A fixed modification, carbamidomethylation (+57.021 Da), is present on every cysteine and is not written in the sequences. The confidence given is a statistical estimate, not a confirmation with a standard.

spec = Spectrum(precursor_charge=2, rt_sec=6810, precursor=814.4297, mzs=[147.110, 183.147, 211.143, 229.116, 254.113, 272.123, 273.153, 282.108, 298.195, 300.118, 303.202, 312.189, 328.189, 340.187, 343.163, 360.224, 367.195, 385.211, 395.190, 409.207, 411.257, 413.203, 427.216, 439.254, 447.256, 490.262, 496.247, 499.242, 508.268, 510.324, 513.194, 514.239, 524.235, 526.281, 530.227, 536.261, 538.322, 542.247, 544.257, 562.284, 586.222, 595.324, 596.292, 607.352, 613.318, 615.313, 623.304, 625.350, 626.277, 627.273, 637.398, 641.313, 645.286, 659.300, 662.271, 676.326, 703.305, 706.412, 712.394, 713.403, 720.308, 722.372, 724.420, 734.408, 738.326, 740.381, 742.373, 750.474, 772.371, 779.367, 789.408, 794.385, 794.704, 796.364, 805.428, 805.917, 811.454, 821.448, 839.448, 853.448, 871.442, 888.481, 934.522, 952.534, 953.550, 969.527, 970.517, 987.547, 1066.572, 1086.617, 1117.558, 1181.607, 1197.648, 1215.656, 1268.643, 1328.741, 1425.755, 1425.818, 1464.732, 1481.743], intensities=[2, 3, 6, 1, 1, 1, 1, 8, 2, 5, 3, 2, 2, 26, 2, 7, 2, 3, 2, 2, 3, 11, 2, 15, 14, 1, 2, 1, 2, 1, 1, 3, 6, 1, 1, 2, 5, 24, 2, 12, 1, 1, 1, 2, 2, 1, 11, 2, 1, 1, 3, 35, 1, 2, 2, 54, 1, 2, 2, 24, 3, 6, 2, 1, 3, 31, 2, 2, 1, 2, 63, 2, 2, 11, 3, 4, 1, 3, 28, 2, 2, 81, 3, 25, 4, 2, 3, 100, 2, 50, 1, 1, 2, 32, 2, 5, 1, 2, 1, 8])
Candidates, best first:
* DSPLEVVVLNDSGGVK	99%
Precursor mass error: -1.0 ppm; Neutral mass: 1626.845 Da
Matched peaks: 147.110: y1 | 211.143: int. PL | 229.116: int. EV | 272.123: a3 | 282.108: b3-H2O | 300.118: b3 | 303.202: y3 | 328.189: int. EVV | 340.187: int. PLE | 343.163: int. LND | 360.224: y4 | 385.211: a4 | 395.190: b4-H2O | 413.203: b4 | 427.216: int. SPLE | 439.254: int. PLEV | 447.256: y5 | 524.235: b5-H2O | 538.322: int. PLEVV | 542.247: b5 | 562.284: y6 | 613.318: a6 | 623.304: b6-H2O | 641.313: b6 | 659.300: y7-NH3 | 676.326: y7 | 713.403: y14++ | 722.372: b7-H2O | 740.381: b7 | 789.408: y8 | 805.428: parent-H2O++ | 805.917: parent-NH3++ | 811.454: a8 | 821.448: b8-H2O | 839.448: b8 | 871.442: y9-NH3 | 888.481: y9 | 934.522: b9-H2O | 952.534: b9 | 969.527: y10-H2O | 970.517: y10-NH3 | 987.547: y10 | 1066.572: b10 | 1086.617: y11 | 1181.607: b11 | 1197.648: y12-H2O | 1215.656: y12 | 1268.643: b12 | 1328.741: y13 | 1464.732: b15-NH3 | 1481.743: b15

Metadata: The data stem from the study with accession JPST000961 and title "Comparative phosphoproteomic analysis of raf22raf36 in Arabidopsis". Organism: Arabidopsis thaliana. The enzyme used for digestion was trypsin. The measurements were made on TripleTOF 5600.